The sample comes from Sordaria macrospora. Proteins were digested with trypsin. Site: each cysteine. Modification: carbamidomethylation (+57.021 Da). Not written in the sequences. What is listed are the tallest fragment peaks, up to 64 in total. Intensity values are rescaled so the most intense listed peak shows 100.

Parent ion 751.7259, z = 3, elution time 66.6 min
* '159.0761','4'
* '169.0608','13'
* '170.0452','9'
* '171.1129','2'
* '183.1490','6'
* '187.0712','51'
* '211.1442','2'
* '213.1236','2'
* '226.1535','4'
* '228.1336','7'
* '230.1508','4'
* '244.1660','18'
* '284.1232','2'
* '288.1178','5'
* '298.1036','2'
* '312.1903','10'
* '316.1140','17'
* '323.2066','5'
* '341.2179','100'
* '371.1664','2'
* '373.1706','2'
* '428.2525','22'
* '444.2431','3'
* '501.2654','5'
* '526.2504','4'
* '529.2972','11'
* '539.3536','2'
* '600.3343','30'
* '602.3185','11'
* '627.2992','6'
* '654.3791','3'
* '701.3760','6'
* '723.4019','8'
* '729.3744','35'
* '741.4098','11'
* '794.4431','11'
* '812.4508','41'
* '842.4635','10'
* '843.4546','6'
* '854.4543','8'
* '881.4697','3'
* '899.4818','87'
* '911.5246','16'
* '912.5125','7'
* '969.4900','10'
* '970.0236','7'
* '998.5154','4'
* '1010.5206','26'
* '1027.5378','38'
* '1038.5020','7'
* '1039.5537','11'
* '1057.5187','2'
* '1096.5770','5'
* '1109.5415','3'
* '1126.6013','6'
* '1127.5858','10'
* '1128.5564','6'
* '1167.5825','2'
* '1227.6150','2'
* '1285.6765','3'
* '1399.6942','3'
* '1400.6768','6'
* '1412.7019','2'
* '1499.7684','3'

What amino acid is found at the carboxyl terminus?
Lysine [K].

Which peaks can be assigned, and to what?
y2 +PK = 244.1660; y3 +P = 341.2179; y3(2+) = 171.1129; y4 +S = 428.2525; y5 +T = 529.2972; y6 +A = 600.3343; y7 +E = 729.3744; y8 +L = 842.4635; y9 +G = 899.4818; y10 +Q = 1027.5378; y11 +V = 1126.6013; y14 +DSA = 1399.6942; b2 +[+42.0106]-SG = 187.0712; b3 +E = 316.1140; b5 +PL = 526.2504; b6 +T = 627.2992; b8 +KV = 854.4543; b9 +D = 969.4900; y2-H2O = 226.1535; y3-H2O = 323.2066; y9-H2O = 881.4697; y10-NH3 = 1010.5206; b2-H2O = 169.0608; b3-H2O = 298.1036; b10-H2O = 1038.5020; b11-H2O = 1109.5415; a2 = 159.0761; a3 = 288.1178; int. PL-CO = 183.1490; int. PL = 211.1442; int. VQ = 228.1336; int. TK = 230.1508; int. GEP = 284.1232; int. PLT = 312.1903; int. VDSA = 373.1706; int. TKVD = 444.2431; int. PLTKV = 539.3536; int. PLTKVD = 654.3791

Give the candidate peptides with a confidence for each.
[+42.0106]-SGEPLTKVDSAVQGLEATSPPK, firm, 99%